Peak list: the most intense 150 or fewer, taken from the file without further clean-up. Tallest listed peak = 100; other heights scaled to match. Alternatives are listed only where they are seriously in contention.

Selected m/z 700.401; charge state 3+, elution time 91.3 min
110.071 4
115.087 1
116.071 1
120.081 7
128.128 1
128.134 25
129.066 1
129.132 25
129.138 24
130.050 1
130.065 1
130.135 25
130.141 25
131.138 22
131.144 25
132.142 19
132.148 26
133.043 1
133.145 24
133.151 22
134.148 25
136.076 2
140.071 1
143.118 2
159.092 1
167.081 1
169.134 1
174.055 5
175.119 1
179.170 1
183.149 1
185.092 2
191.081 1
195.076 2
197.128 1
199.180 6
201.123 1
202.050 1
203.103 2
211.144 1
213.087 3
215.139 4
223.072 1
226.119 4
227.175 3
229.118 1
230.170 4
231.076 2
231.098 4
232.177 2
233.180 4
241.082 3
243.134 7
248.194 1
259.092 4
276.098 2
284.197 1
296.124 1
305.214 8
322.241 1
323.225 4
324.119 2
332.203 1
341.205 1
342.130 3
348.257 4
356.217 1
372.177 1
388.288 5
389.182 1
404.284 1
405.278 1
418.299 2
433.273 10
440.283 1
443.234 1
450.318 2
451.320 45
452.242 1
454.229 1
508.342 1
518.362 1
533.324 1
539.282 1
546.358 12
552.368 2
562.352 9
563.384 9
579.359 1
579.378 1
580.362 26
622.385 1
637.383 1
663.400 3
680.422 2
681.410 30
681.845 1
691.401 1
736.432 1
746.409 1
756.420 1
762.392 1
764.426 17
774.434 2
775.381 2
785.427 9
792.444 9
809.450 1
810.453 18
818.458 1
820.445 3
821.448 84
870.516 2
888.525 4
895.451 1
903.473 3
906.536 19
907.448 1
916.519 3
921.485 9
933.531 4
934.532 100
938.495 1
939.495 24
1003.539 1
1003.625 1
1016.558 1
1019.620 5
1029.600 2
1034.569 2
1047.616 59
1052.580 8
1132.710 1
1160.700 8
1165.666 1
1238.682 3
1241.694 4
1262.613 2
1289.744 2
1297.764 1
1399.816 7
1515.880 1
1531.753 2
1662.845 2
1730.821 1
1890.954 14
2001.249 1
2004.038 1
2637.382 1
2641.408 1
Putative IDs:
* (tmtpro)-QLW(diox)GLLIEETEK(tmtpro), 0.90
Elemental formula: C83[13C]14H157N17[15N]4O29; Explained intensity: 82%; Source protein: Spectrin beta chain (Sptbn1, A6JQC5); Residues: 1572-1583; Precursor neutral mass: 2098.181 Da; Order taken from the database: none
Explained peaks:
128.128 → reporter
128.134 → reporter
129.132 → reporter
129.138 → reporter
130.135 → reporter
130.141 → reporter
131.138 → reporter
131.144 → reporter
132.142 → reporter
132.148 → reporter
133.145 → reporter
133.151 → reporter
134.148 → reporter
159.092 → W immonium
199.180 → int LL-28
203.103 → int ET-28
213.087 → int ET-18
215.139 → int IE-28
227.175 → int LL
231.098 → int ET
241.082 → int EE-18
243.134 → int IE
259.092 → int EE
276.098 → int W(diox)G
284.197 → int GLL
305.214 → whole tag
332.203 → y(3)-18^2+
341.205 → y(3)^2+
356.217 → int LIE
372.177 → int IEE
389.182 → int LW(diox)G
405.278 → a(1)
433.273 → b(1)
451.320 → y(1)
518.362 → a(2)
546.358 → b(2)
562.352 → y(2)-18
580.362 → y(2)
663.400 → y(3)-18
681.410 → y(3)
736.432 → a(3)
746.409 → b(3)-18
764.426 → b(3)
792.444 → y(4)-18
810.453 → y(4)
821.448 → b(4)
906.536 → a(5)
916.519 → b(5)-18
921.485 → y(5)-18
934.532 → b(5)
939.495 → y(5)
1019.620 → a(6)
1029.600 → b(6)-18
1034.569 → y(6)-18
1047.616 → b(6)
1052.580 → y(6)
1132.710 → a(7)
1160.700 → b(7)
1165.666 → y(7)
1289.744 → b(8)

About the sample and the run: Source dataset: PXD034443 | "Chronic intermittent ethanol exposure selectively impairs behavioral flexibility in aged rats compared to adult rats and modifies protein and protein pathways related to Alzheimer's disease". Source organism: Rattus norvegicus. Recorded for this sample: material: hippocampus; time: aged (70 weeks old at start); tmt mix: ethanol gavage and water gavage rats; fraction: 10. The proteins were cleaved with trypsin. Which instrument? Q Exactive HF.